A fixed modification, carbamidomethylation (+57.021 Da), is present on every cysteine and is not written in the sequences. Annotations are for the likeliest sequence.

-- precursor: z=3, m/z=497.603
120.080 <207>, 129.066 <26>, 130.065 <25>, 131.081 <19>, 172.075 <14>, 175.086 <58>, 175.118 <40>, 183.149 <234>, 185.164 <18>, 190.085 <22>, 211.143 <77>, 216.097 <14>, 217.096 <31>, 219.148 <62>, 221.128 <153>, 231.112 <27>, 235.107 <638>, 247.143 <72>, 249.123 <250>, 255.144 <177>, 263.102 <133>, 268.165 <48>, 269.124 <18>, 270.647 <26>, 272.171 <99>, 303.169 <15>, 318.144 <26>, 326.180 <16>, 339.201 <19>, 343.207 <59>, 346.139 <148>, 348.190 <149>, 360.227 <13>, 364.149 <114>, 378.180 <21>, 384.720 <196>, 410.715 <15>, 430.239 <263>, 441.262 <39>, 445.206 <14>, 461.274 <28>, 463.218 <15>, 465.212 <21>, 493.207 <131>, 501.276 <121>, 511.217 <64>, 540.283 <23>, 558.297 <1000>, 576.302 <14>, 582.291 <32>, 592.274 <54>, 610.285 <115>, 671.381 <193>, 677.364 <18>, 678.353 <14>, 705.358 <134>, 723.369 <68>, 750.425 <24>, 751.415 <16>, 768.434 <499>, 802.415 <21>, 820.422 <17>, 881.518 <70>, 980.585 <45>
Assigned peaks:
y1 +R: 175.118
y2 +P: 272.171
y3 +A: 343.207
y4 +S: 430.239
y5 +A: 501.276
y6 +G: 558.297
y7 +I: 671.381
y8 +P: 768.434
y8^2: 384.720
y9 +L: 881.518
y9^2: 441.262
y10 +V: 980.585
b2 +DF: 263.102
b3 +T: 364.149
b4 +F: 511.217
b5 +V: 610.285
b6 +L: 723.369
b7 +P: 820.422
y2-NH3: 255.144
y3-NH3: 326.180
y6-H2O: 540.283
y6-H2O^2: 270.647
y8-H2O: 750.425
b3-H2O: 346.139
b4-H2O: 493.207
b5-H2O: 592.274
b6-H2O: 705.358
b7-H2O: 802.415
a2: 235.107
a5: 582.291
internal GA: 129.066
internal LP-CO: 183.149
internal LP: 211.143
internal GAS: 216.097
internal FV-CO: 219.148
internal FT-CO: 221.128
internal FT-H2O: 231.112
internal FV: 247.143
internal FT: 249.123
internal PIG: 268.165
internal PIGA: 339.201
internal TFV: 348.190
internal FVL: 360.227
internal TFVL: 461.274
Imm-F: 120.080
Leading candidate: DFTFVLPIGASAPR (confidence 0.99)
Monoisotopic mass: 1489.7929 Da; Share of listed intensity explained: 94%; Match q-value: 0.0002; From protein: Uncharacterized protein (NVIE_016740, A0A060HS03); Organism: Nitrososphaera viennensis; Order not fixed by the main ion series: D1-F2

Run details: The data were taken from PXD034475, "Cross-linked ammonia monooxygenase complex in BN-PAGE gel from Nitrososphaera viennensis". The sample under study is from Nitrososphaera viennensis EN76. Membranes from ultracentrifugation, DDM extraction, BN-PAGE; AMO band cut and cross-linked in-gel with DSSO, trypsin digestion; nano-LC (UltiMate 3000 RSLC) on Q Exactive HF-X, with or without FAIMS at CV -40/-55/-70 V. Recorded for this sample: strain: EN76; material: membrane protein complex (ammonia monooxygenase band); treatment: DSSO cross-linking; medium: freshwater medium with ammonium chloride and pyruvate, continuous culture; extract: DDM membrane extract, BN-PAGE band 7. Proteins were proteolysed with trypsin. Fragmentation = HCD.